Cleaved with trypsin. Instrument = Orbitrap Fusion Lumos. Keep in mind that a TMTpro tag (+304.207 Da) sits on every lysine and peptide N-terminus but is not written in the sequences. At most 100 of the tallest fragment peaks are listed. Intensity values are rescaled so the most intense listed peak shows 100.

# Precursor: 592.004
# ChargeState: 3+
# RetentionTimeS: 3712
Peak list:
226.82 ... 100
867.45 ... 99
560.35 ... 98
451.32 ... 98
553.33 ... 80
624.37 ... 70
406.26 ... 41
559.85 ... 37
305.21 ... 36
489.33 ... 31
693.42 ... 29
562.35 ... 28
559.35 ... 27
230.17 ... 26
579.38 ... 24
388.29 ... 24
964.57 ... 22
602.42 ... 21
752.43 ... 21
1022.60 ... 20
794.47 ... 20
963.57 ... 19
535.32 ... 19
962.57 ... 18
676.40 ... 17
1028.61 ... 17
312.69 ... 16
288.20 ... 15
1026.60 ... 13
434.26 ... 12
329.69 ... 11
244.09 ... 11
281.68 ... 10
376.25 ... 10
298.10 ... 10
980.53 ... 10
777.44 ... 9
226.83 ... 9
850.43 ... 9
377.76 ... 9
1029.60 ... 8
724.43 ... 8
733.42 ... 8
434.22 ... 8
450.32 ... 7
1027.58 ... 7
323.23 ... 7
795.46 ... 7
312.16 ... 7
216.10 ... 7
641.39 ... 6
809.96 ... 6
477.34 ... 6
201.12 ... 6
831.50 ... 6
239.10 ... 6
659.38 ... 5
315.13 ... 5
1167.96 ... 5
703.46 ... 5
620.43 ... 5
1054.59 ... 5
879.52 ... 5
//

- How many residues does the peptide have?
  The peptide is 10 residues long.

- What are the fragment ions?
  451.32: y(1) +K, 579.38: y(2) +Q, 693.42: y(3) +N, 794.47: y(4) +T, 406.26: b(1) +T, 553.33: b(2) +F, 624.37: b(3) +A, 752.43: b(4) +Q, 867.45: b(5) +D, 980.53: b(6) +L, 562.35: y(2)-NH3, 281.68: y(2)-NH3²⁺, 676.40: y(3)-NH3, 777.44: y(4)-NH3, 535.32: b(2)-H2O, 850.43: b(5)-NH3, 724.43: a(4), 216.10: int(TN), 244.09: int(QD), 315.13: int(AQD), 305.21: whole tag

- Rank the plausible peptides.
  TFAQDLTNQK
Conf.: 99%
Other candidates: -

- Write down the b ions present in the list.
  b1, b2, b3, b4, b5 and b6.

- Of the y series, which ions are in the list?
  y1, y2, y3 and y4.

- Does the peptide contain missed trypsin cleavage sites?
  No, none.

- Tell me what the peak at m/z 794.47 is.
  You are looking at y(4) at m/z 794.47, which corresponds to the last 4 residues (TNQK), charge 1+.